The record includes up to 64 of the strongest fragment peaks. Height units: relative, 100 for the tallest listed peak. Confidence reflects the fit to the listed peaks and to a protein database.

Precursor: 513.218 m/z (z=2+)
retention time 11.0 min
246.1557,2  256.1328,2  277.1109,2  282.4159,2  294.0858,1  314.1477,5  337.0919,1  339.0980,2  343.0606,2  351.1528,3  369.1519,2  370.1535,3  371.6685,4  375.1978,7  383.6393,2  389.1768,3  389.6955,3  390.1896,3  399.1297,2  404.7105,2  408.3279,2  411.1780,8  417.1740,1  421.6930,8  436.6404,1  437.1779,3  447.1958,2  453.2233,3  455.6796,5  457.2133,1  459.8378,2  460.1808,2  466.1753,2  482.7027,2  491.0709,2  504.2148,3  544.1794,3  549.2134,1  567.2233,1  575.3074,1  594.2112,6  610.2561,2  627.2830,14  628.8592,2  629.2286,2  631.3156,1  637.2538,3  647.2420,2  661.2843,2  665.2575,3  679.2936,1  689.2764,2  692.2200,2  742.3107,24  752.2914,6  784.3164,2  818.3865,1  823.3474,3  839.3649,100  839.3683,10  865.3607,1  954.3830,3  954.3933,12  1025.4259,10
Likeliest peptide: ADPDDHEAR
Match probability: 0.99
Modifications: none
Elemental formula: C40H60N14O18
Monoisotopic mass: 1024.4210 Da
Bond coverage: 6 of 8
Protein match: Thioredoxin (CCNA_00109, A0A0H3C5Z7)
Neutral mass: 1024.421 Da
Peptide ends: one end was not made by the enzyme
Annotation:
246.1557,2 [y2]  256.1328,2 [unassigned]  277.1109,2 [unassigned]  282.4159,2 [unassigned]  294.0858,1 [unassigned]  314.1477,5 [y5²⁺]  337.0919,1 [unassigned]  339.0980,2 [unassigned]  343.0606,2 [unassigned]  351.1528,3 [unassigned]  369.1519,2 [unassigned]  370.1535,3 [unassigned]  371.6685,4 [unassigned]  375.1978,7 [y3]  383.6393,2 [unassigned]  389.1768,3 [unassigned]  389.6955,3 [unassigned]  390.1896,3 [unassigned]  399.1297,2 [unassigned]  404.7105,2 [unassigned]  408.3279,2 [unassigned]  411.1780,8 [y7-H2O²⁺]  417.1740,1 [unassigned]  421.6930,8 [unassigned]  436.6404,1 [unassigned]  437.1779,3 [unassigned]  447.1958,2 [unassigned]  453.2233,3 [unassigned]  455.6796,5 [unassigned]  457.2133,1 [unassigned]  459.8378,2 [unassigned]  460.1808,2 [unassigned]  466.1753,2 [unassigned]  482.7027,2 [unassigned]  491.0709,2 [unassigned]  504.2148,3 [parent-H2O²⁺]  544.1794,3 [unassigned]  549.2134,1 [unassigned]  567.2233,1 [unassigned]  575.3074,1 [unassigned]  594.2112,6 [internal PDDHE]  610.2561,2 [y5-NH3]  627.2830,14 [y5]  628.8592,2 [unassigned]  629.2286,2 [unassigned]  631.3156,1 [unassigned]  637.2538,3 [unassigned]  647.2420,2 [unassigned]  661.2843,2 [unassigned]  665.2575,3 [unassigned]  679.2936,1 [unassigned]  689.2764,2 [unassigned]  692.2200,2 [unassigned]  742.3107,24 [y6]  752.2914,6 [unassigned]  784.3164,2 [unassigned]  818.3865,1 [unassigned]  823.3474,3 [unassigned]  839.3649,100 [y7]  839.3683,10 [unassigned]  865.3607,1 [unassigned]  954.3830,3 [unassigned]  954.3933,12 [y8]  1025.4259,10 [parent]

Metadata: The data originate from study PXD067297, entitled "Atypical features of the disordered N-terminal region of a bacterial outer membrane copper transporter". Taxon: Caulobacter vibrioides NA1000. Sample conditions: strain: NA1000; medium: PYE. Proteins were digested with trypsin. Tandem mass spectra were obtained on timsTOF Pro.